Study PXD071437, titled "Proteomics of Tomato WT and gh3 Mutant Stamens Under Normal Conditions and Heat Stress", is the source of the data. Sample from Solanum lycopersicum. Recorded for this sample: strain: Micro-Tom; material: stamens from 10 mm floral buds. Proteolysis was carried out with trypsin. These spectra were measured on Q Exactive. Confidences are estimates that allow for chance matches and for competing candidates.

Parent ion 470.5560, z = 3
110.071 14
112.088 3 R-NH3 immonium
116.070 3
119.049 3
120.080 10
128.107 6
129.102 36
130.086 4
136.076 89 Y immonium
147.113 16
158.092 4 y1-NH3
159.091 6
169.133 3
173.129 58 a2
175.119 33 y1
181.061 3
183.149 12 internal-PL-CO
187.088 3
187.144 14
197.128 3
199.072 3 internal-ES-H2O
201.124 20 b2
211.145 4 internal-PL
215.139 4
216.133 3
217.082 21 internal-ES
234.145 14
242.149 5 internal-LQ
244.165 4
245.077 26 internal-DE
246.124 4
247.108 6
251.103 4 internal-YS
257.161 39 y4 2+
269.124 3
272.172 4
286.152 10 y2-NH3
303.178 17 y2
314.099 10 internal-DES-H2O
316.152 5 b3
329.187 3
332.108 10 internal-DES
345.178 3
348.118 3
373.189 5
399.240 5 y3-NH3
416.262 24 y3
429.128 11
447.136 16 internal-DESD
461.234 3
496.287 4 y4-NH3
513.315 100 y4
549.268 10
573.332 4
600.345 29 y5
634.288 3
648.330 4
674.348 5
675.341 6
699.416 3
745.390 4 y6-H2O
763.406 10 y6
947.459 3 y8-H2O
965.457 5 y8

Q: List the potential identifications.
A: TVDESDYSPLQR, near certain

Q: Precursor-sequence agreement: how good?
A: That is an error of -0.6 ppm, since the calculated m/z is 470.5563.

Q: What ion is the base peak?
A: For m/z 513.315, the assignment is y4: the last 4 residues (PLQR), charge 1+.